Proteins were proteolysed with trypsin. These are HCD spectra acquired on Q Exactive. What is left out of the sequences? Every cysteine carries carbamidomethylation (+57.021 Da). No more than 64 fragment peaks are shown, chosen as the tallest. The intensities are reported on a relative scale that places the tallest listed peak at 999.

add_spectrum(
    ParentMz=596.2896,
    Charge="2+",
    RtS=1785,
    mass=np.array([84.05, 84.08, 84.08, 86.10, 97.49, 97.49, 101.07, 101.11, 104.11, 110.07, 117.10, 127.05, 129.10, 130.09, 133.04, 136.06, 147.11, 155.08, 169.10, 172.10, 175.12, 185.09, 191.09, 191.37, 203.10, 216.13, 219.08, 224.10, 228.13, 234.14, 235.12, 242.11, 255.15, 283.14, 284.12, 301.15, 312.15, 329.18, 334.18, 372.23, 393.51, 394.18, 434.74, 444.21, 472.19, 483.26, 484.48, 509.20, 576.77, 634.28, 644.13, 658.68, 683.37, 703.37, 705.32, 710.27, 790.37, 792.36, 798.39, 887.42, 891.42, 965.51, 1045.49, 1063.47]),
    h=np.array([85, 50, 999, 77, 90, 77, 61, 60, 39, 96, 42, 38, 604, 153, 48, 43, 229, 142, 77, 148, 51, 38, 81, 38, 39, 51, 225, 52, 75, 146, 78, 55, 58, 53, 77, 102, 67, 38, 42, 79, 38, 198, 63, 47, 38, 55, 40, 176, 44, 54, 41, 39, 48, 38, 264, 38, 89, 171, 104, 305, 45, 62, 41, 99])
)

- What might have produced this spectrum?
  #1 KGDVSPVDCSK (0.99)

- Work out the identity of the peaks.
  immonium K-NH3 at 84.08; a1 at 101.11; y1-H2O at 129.10; y1-NH3 at 130.09; immonium C(cam) at 133.04; y1 at 147.11; b2-NH3 at 169.10; y2-H2O at 216.13; y2 at 234.14; b3-H2O at 283.14; b3-NH3 at 284.12; b3 at 301.15; internal-PVD at 312.15; y3 at 394.18; internal-PVDC at 472.19; y4 at 509.20; b7 at 683.37; y6 at 705.32; y7 at 792.36; b8 at 798.39; y8 at 891.42; y10 at 1063.47